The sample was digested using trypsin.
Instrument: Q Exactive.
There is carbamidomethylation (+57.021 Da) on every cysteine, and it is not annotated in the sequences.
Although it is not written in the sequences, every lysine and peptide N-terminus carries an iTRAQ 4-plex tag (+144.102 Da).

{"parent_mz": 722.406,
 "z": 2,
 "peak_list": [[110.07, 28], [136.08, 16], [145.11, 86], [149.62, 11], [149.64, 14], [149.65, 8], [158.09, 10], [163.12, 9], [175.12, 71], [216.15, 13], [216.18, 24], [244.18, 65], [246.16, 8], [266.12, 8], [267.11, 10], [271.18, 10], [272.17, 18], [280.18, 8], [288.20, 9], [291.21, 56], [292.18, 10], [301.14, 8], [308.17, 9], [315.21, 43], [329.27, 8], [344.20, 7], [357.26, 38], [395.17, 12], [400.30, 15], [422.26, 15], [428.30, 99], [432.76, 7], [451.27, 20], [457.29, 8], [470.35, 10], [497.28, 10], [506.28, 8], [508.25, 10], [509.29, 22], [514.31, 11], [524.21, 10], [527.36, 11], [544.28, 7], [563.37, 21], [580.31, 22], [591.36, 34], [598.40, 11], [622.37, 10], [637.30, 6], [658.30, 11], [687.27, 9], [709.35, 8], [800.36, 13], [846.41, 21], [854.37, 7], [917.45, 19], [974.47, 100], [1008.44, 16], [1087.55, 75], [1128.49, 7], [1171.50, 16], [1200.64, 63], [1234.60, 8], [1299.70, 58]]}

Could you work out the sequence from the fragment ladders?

At charge 2+, a precursor m/z of 722.406 gives a neutral mass of 1442.797 Da.

The y ions, taken from the C-terminus, build up from water plus a proton (19.018):
y1 175.12: +156.10 = R
y2 288.20: +113.08 = L/I
y3 451.27: +163.07 = Y
y4 580.31: +129.04 = E
y5 709.35: +129.04 = E
y6 846.41: +137.06 = H
y7 917.45: +71.04 = A
y8 974.47: +57.02 = G
y9 1087.55: +113.08 = L/I
y10 1200.64: +113.09 = L/I
From the final y ion to the full peptide (MH+): 243.16 = V with the terminal +144.10

b ions: N-terminus first, starting mass one proton (1.007):
b1 244.18: +243.17 = V with the terminal +144.10
b2 357.26: +113.08 = L/I
b3 470.35: +113.09 = L/I
b4 527.36: +57.01 = G
b5 598.40: +71.04 = A

The peptide matched here is VILGAHEEYIR; its mass is calculated as 1442.800 Da. Caveat: nothing in these steps tells L from I.

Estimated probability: 99%
Annotation: 974.47 (y8), 145.11 (intact tag), 1087.55 (y9), 175.12 (y1), 244.18 (b1), 1200.64 (y10), 357.26 (b2), 110.07 (imm H), 216.18 (a1), 580.31 (y4), 846.41 (y6), 451.27 (y3), 917.45 (y7), 136.08 (imm Y), 395.17 (int GAHE), 598.40 (b5), 527.36 (b4), 158.09 (y1-NH3), 271.18 (y2-NH3), 267.11 (int HE), 470.35 (b3), 497.28 (b8(2+)), 288.20 (y2), 709.35 (y5), 329.27 (a2), 266.12 (int GAH), 432.76 (b7(2+)), 544.28 (y9(2+))